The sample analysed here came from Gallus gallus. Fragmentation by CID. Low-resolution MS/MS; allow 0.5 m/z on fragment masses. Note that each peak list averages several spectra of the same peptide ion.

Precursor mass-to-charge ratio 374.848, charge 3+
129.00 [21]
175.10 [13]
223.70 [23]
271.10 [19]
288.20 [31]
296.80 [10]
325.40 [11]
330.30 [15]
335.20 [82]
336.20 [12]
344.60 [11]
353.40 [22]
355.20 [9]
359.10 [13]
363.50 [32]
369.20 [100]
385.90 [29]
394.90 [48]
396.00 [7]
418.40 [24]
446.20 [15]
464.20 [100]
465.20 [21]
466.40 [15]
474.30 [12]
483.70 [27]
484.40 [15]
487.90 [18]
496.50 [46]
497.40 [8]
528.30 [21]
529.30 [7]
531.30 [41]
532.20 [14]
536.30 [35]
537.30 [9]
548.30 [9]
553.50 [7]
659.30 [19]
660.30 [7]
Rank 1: MRWGKEC(cam)R - 0.99
Mods: carbamidomethylation on C7
Formula: C46H75N17O12S2
Matched intensity: 65%
Backbone bonds with an ion: 7 of 7
Taxon: Gallus gallus
Order taken from the database: none
What each peak is:
m/z 175.10: y1
m/z 335.20: y2
m/z 464.20: y3
m/z 296.80: y4 2+
m/z 325.40: y5 2+
m/z 418.40: y6 2+
m/z 496.50: y7 2+
m/z 288.20: b2
m/z 474.30: b3
m/z 531.30: b4
m/z 659.30: b5
m/z 330.30: b5 2+
m/z 394.90: b6 2+
m/z 385.90: b6-H2O 2+
m/z 446.20: y3-H2O or a3
m/z 369.20: precursor-H2O 3+
m/z 465.20: y3 iso1
m/z 532.20: b4 iso1
m/z 660.30: b5 iso1